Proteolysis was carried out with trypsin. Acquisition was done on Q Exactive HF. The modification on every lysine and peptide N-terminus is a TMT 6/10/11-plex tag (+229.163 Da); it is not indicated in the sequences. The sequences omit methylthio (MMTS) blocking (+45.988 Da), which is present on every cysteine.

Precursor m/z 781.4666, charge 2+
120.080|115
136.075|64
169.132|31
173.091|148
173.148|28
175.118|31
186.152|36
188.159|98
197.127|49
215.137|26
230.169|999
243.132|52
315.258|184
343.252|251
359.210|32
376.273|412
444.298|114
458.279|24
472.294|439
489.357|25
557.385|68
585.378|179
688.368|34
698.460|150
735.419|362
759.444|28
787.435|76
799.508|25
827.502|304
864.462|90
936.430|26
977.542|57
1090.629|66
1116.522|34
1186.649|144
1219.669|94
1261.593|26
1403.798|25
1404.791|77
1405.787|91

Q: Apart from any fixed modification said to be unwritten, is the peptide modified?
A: No modifications to list.

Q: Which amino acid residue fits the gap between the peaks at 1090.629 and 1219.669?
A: That is a gap of 129.040, so it matches glutamate (E) (residue mass 129.043).

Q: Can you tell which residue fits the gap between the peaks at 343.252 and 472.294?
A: The gap is 129.042, which matches glutamate (E), residue mass 129.043.

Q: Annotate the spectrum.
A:
376.273 → y1
864.462 → y5
977.542 → y6
1090.629 → y7
1219.669 → y8
343.252 → b1
472.294 → b2
585.378 → b3
698.460 → b4
1186.649 → b8
315.258 → a1
444.298 → a2
557.385 → a3
215.137 → int EL-28
243.132 → int EL
230.169 → cleaved tag

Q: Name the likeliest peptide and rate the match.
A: LELILDEMK
How sure: high

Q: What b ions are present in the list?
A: b1, b2, b3, b4 and b8.

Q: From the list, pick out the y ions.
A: y1, y5, y6, y7 and y8.

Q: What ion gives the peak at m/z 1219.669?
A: Assignment for m/z 1219.669: y8, i.e. the last 8 residues (ELILDEMK), charge 1+.